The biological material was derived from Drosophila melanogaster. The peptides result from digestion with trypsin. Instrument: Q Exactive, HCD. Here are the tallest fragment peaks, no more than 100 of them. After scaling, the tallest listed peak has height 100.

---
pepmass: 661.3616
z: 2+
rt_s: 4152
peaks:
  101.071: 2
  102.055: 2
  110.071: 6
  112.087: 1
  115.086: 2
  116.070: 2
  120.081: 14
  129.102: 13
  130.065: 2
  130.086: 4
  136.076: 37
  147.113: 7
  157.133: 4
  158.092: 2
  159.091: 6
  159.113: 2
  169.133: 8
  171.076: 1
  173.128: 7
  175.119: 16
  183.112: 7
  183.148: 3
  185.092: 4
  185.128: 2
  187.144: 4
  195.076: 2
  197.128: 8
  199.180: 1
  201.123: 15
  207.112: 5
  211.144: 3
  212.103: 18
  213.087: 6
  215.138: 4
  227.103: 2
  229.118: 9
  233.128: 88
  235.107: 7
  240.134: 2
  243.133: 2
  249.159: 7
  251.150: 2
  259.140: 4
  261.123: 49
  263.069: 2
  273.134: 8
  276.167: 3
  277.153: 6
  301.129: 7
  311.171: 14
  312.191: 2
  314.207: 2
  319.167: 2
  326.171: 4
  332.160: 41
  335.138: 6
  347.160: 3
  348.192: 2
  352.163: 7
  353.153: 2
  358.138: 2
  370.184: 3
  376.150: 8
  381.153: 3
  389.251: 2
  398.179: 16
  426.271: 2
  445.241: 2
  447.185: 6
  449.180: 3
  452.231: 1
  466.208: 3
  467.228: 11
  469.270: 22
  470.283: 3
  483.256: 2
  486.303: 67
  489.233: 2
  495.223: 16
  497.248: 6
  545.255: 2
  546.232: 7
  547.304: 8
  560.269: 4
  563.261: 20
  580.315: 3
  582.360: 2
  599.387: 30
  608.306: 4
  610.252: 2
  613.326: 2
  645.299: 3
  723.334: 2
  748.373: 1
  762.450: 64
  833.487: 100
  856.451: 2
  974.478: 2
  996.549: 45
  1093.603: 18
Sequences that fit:
- LDPYAYIPLTR - 0.99
Modifications: none; Molecular formula: C63H96N14O17; Bond coverage: 9 of 10
Matched peaks:
y1: 175.119
y2: 276.167
y3: 389.251
y4: 486.303
y5: 599.387
y6: 762.450
y7: 833.487
y8: 996.549
y9: 1093.603
y9²⁺: 547.304
b2: 229.118
b3: 326.171
b4: 489.233
b5: 560.269
b6: 723.334
y1-NH3: 158.092
y2-NH3: 259.140
y5-NH3: 582.360
a2: 201.123
int IP-CO: 183.148
int DP-CO: 185.092
int LT-CO: 187.144
int LT-H2O: 197.128
int YA-CO: 207.112
int IP: 211.144
int DP: 213.087
int LT: 215.138
int PY-CO: 233.128
int YA: 235.107
int YI-CO: 249.159
int PY: 261.123
int YI: 277.153
int PLT: 312.191
int PYA: 332.160
int AYI: 348.192
int DPY: 376.150
int AYIP: 445.241
int DPYA: 447.185
int PYAY: 495.223
int PYAYI: 608.306
imm(R-NH3): 112.087
imm(Y): 136.076